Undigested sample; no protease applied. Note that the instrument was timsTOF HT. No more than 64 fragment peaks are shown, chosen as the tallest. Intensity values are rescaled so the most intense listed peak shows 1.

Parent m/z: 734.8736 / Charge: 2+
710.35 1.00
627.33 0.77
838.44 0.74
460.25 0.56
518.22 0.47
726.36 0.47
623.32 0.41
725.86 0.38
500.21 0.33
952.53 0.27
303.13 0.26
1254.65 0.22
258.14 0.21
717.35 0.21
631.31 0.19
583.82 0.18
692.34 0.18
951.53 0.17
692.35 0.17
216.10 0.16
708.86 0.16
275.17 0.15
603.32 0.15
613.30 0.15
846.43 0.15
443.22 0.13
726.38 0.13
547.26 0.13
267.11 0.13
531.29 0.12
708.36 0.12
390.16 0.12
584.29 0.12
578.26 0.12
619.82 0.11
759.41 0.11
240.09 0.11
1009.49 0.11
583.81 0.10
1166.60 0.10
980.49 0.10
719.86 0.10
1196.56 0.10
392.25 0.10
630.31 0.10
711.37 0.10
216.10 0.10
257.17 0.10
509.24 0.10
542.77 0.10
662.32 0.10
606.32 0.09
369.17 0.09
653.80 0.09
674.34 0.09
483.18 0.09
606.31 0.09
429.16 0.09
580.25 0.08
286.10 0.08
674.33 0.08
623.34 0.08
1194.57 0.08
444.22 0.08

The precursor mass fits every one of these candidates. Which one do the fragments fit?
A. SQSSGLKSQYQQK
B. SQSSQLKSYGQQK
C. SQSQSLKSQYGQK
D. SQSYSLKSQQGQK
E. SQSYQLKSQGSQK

It's B: SQSSQLKSYGQQK. Series b and y, matched ions: 8 for A, 18 for B, 15 for C, 9 for D and 7 for E.

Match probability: 0.99
Labelled peaks: 216.10 (b2), 258.14 (y2-NH3), 275.17 (y2), 286.10 (b3-NH3), 303.13 (b3), 390.16 (b4), 443.22 (y4-NH3), 460.25 (y4), 500.21 (b5-H2O), 518.22 (b5), 531.29 (y9-H2O++), 583.81 (y10++), 613.30 (b6-H2O), 623.32 (y5), 627.33 (y11++), 631.31 (b6), 692.34 (y6-H2O), 710.35 (y6), 725.86 (precursor-H2O++), 726.36 (precursor-NH3++), 759.41 (b7), 838.44 (y7), 846.43 (b8), 951.53 (y8), 1009.49 (b9), 1166.60 (y10), 1194.57 (b11)